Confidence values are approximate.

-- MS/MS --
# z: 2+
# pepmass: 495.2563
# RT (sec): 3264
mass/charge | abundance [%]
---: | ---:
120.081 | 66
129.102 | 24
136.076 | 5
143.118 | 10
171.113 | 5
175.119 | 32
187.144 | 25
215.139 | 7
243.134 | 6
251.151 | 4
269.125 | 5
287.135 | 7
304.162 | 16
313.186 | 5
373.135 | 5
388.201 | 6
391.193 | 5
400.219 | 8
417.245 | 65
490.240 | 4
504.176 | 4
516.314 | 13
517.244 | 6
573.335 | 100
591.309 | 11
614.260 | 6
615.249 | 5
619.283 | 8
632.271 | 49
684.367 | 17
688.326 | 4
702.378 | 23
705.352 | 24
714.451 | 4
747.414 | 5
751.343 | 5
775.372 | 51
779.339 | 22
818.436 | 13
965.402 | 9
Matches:
#1 TLGVEWER	99%
PTMs: none
Chemical formula: C44H68N12O14
Calculated mass: 988.4978 Da
Intensity explained: 22%
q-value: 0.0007
Observed mass: 988.498 Da
Peak assignments: y(1) = 175.119 | a(2) = 187.144 | b(2) = 215.139 | y(2)-NH3 = 287.135 | y(2) = 304.162 | y(3) = 490.240 | y(4) = 619.283 | y(6) = 775.372
Likely also present: KMQEDFEGVLER (3+, m/z 494.24): b(3) = 388.201 | y(3) = 417.245 | y(4) = 516.314 | b(4) = 517.244 | y(5) = 573.335 | b(5) = 632.271 | y(6) = 702.378 | b(6) = 779.339 | b(8) = 965.402

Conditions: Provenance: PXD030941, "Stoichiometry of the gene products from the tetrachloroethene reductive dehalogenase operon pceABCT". Enzyme: trypsin. Measurements were performed with Orbitrap Exploris 480 as the instrument.